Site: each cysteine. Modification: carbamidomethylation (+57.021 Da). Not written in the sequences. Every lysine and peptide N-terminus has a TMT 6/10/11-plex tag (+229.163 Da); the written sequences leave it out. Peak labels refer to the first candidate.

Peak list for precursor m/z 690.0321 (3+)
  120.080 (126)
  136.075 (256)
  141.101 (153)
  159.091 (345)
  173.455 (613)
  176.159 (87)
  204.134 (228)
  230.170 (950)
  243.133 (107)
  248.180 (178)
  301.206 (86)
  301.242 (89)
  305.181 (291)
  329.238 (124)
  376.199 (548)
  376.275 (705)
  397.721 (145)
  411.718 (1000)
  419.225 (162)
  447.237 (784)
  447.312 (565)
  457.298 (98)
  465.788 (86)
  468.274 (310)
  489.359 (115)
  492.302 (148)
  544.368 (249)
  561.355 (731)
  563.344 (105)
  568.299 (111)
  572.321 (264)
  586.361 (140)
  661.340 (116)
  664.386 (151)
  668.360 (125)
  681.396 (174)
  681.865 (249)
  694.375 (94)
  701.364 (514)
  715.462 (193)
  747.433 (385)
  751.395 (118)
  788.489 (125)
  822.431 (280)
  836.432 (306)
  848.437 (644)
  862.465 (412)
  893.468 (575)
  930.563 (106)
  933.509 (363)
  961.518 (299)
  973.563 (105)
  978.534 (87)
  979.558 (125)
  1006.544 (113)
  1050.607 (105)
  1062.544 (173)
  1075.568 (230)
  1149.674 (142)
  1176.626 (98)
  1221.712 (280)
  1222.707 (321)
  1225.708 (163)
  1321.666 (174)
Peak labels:
immonium W: 159.09
cleaved tag: 230.17
internal LE: 243.13
b5++: 376.20
y1+: 376.28
b6++: 411.72
b7++: 447.24
y2+: 447.31
b2+: 468.27
y3+: 561.36
b9++: 568.30
b11++: 661.34
b4+: 694.38
y4+: 747.43
b5+: 751.40
b6+: 822.43
y5+: 862.47
b7+: 893.47
y6+: 933.51
b8+: 1006.54
y7+: 1062.54
b11+: 1321.67
Top hit: HTPEGAALEADWNAK (0.99)
Chemical formula: C86[13C]8H144N22[15N]2O28 | Theoretical neutral mass: 2067.0791 Da | Mass error: -2.2 ppm | Share of listed intensity explained: 52% | Cleavages seen: 12 of 14 | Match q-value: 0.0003 | Measured neutral mass: 2067.074 Da

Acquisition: Sampled organism(s): Arabidopsis thaliana. Sample conditions: material: seedling. Digestion protease: trypsin. Instrument: Q Exactive, HCD.